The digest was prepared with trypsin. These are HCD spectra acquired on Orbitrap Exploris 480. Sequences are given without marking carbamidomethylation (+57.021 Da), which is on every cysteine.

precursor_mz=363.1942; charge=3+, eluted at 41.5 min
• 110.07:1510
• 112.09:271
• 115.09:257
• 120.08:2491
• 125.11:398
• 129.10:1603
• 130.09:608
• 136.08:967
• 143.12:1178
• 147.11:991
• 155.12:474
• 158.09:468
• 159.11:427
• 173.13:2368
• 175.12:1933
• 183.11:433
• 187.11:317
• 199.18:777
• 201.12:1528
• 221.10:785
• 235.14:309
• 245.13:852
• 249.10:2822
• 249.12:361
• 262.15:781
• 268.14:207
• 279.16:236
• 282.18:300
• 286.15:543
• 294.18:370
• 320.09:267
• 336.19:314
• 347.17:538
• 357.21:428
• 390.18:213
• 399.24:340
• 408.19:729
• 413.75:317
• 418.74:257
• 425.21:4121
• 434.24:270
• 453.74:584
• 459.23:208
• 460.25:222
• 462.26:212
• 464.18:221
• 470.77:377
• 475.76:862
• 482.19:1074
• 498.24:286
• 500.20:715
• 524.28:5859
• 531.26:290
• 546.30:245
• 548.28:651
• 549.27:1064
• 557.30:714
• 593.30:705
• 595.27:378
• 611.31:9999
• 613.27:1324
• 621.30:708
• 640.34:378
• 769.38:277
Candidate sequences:
* M[+15.9949]NLRPLGDR (prob. 90%)
Calculated monoisotopic mass: 1086.5604 Da
Mass error: +0.3 ppm
Explained intensity: 9%
Fragment matches:
immonium R-NH3: 112.09
y1-NH3+: 158.09
y1+: 175.12
y5++: 279.16
y3+: 347.17
y6++: 357.21
y7++: 413.75
y4+: 460.25
y8-NH3++: 462.26
y8++: 470.77
y5+: 557.30